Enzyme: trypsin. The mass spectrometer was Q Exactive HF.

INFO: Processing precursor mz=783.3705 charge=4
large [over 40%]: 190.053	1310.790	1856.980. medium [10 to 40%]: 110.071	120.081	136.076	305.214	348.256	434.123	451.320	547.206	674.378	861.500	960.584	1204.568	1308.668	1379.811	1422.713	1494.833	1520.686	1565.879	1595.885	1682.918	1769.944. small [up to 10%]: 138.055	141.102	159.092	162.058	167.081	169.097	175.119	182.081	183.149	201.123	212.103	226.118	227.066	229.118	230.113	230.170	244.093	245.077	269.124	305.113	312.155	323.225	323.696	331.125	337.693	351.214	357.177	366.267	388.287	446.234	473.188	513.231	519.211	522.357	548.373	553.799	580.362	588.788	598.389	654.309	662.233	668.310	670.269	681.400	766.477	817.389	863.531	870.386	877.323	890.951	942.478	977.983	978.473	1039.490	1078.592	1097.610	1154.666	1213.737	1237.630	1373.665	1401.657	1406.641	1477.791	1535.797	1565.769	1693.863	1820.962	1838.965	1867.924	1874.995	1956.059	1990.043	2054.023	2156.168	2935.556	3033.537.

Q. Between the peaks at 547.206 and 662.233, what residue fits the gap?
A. Gap 115.027: aspartate (D), residue mass 115.027.

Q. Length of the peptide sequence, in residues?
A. 25 residues.

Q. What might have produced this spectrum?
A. [+42.0106]-M[+15.9949]EDIDQSSLVSSSTDS[+79.9663]PPRPPPAFK[+304.2071] (0.98)

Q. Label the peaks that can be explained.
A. 120.081 (Imm-F), 141.102 (internal PA-CO), 162.058 (a1), 169.097 (internal PA), 190.053 (b1), 201.123 (internal SL), 227.066 (internal ED-H2O), 229.118 (internal DI), 244.093 (internal DQ), 245.077 (internal ED), 305.214 (whole tag), 331.125 (internal DQS), 351.214 (internal PPR), 357.177 (internal IDQ), 434.123 (b3), 451.320 (y1), 473.188 (internal EDID), 519.211 (a4), 547.206 (b4), 598.389 (y2), 662.233 (b5), 766.477 (y4), 863.531 (y5), 877.323 (b7), 890.951 (y13++), 960.584 (y6), 977.983 (y15++), 1078.592 (y18-H3PO4++), 1213.737 (y8), 1310.790 (y9), 1379.811 (y10-H3PO4), 1477.791 (y10), 1494.833 (y11-H3PO4), 1595.885 (y12-H3PO4), 1682.918 (y13-H3PO4), 1693.863 (y12), 1769.944 (y14-H3PO4), 1856.980 (y15-H3PO4), 1867.924 (y14), 1956.059 (y16-H3PO4), 2054.023 (y16), 2156.168 (y18-H3PO4)

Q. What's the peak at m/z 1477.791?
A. The peak at m/z 1477.791 is assigned to y10, which represents the last 10 residues (SPPRPPPAFK), charge 1+.

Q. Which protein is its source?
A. Reticulon-4 (Rtn4, Q9JK11), residues 1 to 25.